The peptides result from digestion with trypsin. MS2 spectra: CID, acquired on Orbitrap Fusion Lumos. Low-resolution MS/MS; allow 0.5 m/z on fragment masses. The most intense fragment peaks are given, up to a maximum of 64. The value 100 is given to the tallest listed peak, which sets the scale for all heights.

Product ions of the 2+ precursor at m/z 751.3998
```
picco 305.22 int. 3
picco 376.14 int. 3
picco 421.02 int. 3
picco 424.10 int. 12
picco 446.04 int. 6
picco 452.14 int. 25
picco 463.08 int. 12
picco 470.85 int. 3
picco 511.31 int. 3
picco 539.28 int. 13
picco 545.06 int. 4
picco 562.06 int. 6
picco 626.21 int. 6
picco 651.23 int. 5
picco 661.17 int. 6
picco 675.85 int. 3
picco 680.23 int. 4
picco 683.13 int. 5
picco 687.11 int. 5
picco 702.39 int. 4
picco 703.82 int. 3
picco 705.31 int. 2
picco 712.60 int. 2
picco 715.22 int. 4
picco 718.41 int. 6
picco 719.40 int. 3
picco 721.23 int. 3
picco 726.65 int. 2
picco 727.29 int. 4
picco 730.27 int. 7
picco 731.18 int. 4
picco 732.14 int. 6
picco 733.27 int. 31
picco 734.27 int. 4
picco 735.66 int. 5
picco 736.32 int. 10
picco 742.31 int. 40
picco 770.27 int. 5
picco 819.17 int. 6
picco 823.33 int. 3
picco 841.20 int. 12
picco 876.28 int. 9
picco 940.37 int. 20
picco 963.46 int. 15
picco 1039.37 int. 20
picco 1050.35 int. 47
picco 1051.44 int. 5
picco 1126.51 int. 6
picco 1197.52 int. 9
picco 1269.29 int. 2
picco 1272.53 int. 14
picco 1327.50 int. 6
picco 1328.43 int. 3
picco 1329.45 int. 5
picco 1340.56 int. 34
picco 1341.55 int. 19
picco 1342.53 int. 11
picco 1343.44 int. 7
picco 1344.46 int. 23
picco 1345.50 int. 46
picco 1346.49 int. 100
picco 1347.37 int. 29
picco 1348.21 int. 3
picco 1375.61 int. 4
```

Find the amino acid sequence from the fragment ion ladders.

The precursor, m/z 751.3998 with charge state 2+, has neutral mass 1500.785 Da.

The y ions, taken from the C-terminus, build up from water plus a proton (19.018):
y(n) 376.14: +357.12 = a stretch that the mass alone does not identify
y(n) 463.08: +86.94 = S
y(n) 562.06: +98.98 = V
y(n) 661.17: +99.11 = V
y(n) 876.28: +215.11 = possibly N + T, or Q + S (order not shown)
y(n) 963.46: +87.18 = S
y(n) 1050.35: +86.89 = S
Gap between the last y ion and the whole peptide (MH+): 451.44 = F with the terminal +304.21

b series, read from the N-terminus, starting from a proton (1.007):
b1 452.14: +451.13 = F with the terminal +304.21
b2 539.28: +87.14 = S
b3 626.21: +86.93 = S
b4 683.13: +56.92 = G
b5 770.27: +87.14 = S
b6 841.20: +70.93 = A
b7 940.37: +99.17 = V
b8 1039.37: +99.00 = V
b9 1126.51: +87.14 = S
b(n) 1327.50: +200.99 = possibly N + S (order not shown)
From the final b ion to the whole peptide (MH+ minus water): 156.28 = R

Sequence with mass gaps: [TMTpro]-FSSGSAVVS(200.99 Da)R.

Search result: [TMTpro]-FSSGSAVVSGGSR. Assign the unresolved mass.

GGS weighs 201.075, for the gap of 200.99.
Peptide mass: 1500.786 Da (calculated).

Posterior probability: 99%
Identified fragments: y4 = 376.14; y5 = 463.08; y6 = 562.06; y7 = 661.17; y10 = 876.28; y11 = 963.46; y12 = 1050.35; b1 = 452.14; b2 = 539.28; b3 = 626.21; b4 = 683.13; b5 = 770.27; b6 = 841.20; b7 = 940.37; b8 = 1039.37; b9 = 1126.51; b12 = 1327.50; y5-17 = 446.04; y6-17 = 545.06; y8-17 = 715.22; b6-18 = 823.33; a1 = 424.10; a2 = 511.31; parent-18^2 = 742.31; y12 isotope = 1051.44; b12 isotope = 1328.43